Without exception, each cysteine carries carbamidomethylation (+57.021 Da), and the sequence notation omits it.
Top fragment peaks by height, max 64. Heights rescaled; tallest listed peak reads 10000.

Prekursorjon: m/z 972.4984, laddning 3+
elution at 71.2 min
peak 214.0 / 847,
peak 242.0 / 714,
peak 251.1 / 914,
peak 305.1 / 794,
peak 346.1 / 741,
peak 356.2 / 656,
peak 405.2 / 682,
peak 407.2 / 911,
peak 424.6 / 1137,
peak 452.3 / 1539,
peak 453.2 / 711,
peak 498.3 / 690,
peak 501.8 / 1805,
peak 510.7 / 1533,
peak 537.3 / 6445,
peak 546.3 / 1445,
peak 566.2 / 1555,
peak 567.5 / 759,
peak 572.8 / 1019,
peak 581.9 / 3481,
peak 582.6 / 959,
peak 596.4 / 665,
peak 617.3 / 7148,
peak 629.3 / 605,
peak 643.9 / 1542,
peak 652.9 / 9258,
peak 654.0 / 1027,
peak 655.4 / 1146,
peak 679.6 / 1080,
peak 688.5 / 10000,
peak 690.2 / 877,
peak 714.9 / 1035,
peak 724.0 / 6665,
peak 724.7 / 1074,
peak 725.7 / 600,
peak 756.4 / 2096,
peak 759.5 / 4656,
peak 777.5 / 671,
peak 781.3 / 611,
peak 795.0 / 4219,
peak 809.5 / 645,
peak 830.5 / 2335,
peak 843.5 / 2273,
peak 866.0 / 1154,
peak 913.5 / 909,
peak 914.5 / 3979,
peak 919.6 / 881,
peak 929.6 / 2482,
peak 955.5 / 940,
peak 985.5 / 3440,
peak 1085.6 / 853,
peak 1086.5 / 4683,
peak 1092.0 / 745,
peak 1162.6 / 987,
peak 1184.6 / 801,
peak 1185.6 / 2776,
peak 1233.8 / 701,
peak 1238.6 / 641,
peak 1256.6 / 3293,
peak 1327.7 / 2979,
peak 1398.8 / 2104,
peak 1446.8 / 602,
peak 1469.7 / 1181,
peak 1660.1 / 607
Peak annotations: y2 = 242.0, b2 = 251.1, b3-H2O = 346.1, y3 = 405.2, b11++ = 510.7, b12++ = 546.3, b13++ = 581.9, b14++ = 617.3, b15++ = 652.9, y5 = 655.4, b16-H2O++ = 679.6, b16++ = 688.5, b17-H2O++ = 714.9, b17++ = 724.0, y6 = 756.4, b18++ = 759.5, b8 = 777.5, b19++ = 795.0, b20++ or b9-H2O = 830.5, y7 = 843.5, b21++ = 866.0, y8 = 914.5, b10 = 919.6, y9 = 985.5, y10 = 1086.5, b13 = 1162.6, y11 = 1185.6, b14 = 1233.8, y12-H2O = 1238.6, y12 = 1256.6, y13 = 1327.7, y14 = 1398.8, b17 = 1446.8, y15 = 1469.7, b20 = 1660.1
Putative peptide: HLLPTSGAAATAAAAAAAAAAVTAASTSYYGR[Label:13C(6)15N(4)]
Posterior probability: 0.99
Lower-ranked matches: -
Modified residues: a heavy SILAC label on R32
Calculated mass: 2914.4813 Da
Matched intensity: 73%
Cleavages seen: 22 of 31
Protein: RNA-binding protein 4 (RBM4, Q9BWF3)
Position in protein: 275-306
Taxon: Homo sapiens
Order not fixed by the main ion series: H1-L2, L3-A8, S28-Y29, G31-R32

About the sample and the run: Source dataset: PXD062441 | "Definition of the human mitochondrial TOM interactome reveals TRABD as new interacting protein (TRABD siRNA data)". Species sampled: Homo sapiens. Experimental condition: strain: HEK293 Flp-In T-REx; material: whole cell lysate; medium: SILAC DMEM high glucose with 10% dialyzed FBS; time: 72 h after siRNA transfection; silac mix: TRABD siRNA versus non-targeting siRNA. For digestion, trypsin was used. Precursors were fragmented using HCD; instrument: Orbitrap Ascend. Expect fragment mass errors of up to 0.5 m/z.